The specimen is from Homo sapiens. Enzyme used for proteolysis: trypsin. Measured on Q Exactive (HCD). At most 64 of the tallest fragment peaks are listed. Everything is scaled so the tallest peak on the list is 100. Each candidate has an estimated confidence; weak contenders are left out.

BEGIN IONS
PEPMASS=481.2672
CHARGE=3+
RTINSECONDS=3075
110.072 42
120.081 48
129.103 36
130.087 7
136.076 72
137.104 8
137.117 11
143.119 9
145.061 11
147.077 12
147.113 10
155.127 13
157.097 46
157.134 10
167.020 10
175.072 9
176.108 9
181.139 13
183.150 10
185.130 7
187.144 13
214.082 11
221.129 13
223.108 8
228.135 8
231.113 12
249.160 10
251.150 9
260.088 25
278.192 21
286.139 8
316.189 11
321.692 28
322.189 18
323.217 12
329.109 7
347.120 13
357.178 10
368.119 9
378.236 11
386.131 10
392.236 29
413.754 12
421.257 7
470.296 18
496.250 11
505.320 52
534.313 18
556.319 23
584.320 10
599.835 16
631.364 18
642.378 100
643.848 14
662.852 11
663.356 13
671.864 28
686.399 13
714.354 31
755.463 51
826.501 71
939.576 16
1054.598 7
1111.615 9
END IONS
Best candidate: VGSSGDIALHINPR[+6.0201]
Est. probability: 99%
Also possible: none found
Modifications: a heavy SILAC label on R14
Calculated monoisotopic mass: 1440.7781 Da
Matched intensity: 61%
Bonds covered: 12 of 13
Protein's organism: Homo sapiens
Assignments: Imm-H at 110.072 | a2 at 129.103 | internal GS at 145.061 | internal SS-CO at 147.077 | b2 at 157.097 | internal IA-CO at 157.134 | internal SS at 175.072 | y1 at 181.139 | internal IA at 185.130 | internal IN at 228.135 | internal LH at 251.150 | internal SGD at 260.088 | y2 at 278.192 | internal GDI at 286.139 | y5++ at 321.692 | internal ALH at 322.189 | internal SSGD at 347.120 | internal GDIA at 357.178 | y6++ at 378.236 | y3 at 392.236 | y7++ at 413.754 | y8++ at 470.296 | y4 at 505.320 | y10++ at 556.319 | y11++ at 599.835 | y5 at 642.378 | y13-H2O++ at 662.852 | y13-NH3++ at 663.356 | y13++ at 671.864 | y6 at 755.463 | y7 at 826.501